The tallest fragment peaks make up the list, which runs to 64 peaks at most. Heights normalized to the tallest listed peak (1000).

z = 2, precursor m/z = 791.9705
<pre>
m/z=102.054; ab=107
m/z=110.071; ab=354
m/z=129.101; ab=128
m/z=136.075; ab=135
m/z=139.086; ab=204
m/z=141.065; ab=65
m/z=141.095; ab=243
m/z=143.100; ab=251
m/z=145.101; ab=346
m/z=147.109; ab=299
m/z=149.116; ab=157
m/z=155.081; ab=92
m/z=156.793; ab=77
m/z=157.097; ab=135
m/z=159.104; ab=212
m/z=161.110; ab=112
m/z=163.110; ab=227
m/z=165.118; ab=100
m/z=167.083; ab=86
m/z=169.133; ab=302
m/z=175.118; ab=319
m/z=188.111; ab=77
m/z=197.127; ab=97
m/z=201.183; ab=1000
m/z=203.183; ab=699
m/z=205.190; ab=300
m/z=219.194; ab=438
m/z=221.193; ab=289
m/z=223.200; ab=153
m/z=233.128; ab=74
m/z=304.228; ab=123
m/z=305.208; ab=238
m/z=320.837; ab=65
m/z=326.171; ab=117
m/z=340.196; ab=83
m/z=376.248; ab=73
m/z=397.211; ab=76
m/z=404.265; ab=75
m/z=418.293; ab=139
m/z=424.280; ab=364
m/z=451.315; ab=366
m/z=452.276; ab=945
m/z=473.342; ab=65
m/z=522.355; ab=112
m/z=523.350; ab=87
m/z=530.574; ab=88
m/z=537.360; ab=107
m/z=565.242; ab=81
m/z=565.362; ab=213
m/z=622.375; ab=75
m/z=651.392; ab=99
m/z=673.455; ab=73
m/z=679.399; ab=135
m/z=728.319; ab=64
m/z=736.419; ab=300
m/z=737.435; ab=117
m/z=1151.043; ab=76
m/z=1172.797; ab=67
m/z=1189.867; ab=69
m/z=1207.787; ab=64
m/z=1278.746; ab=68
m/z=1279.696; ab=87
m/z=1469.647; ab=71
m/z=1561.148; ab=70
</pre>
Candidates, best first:
#1 [iTRAQ8plex]-FLGGGPVEAK[iTRAQ8plex] (prob. 0.99)
Molecular formula: C59[13C]14H119N17[15N]2O19 | Theoretical neutral mass: 1581.9340 Da | Precursor error: -4.8 ppm | Bonds covered: 8 of 9 | Organism: Phaeodactylum tricornutum | Observed mass: 1581.926 Da | Residues whose order the peaks leave open: P6-V7
Peak annotations:
ion	m/z
b1	452.276
y1	451.315
a1	424.280
b5	736.419
whole tag	305.208
b2	565.362
b4	679.399
y2	522.355
imm. E	102.054
a2	537.360
y3	651.392
b3	622.375

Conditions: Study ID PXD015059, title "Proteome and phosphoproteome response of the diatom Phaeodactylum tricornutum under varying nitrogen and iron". The sample originates from Phaeodactylum tricornutum. Digestion enzyme: trypsin. Source instrument: LTQ Orbitrap Velos.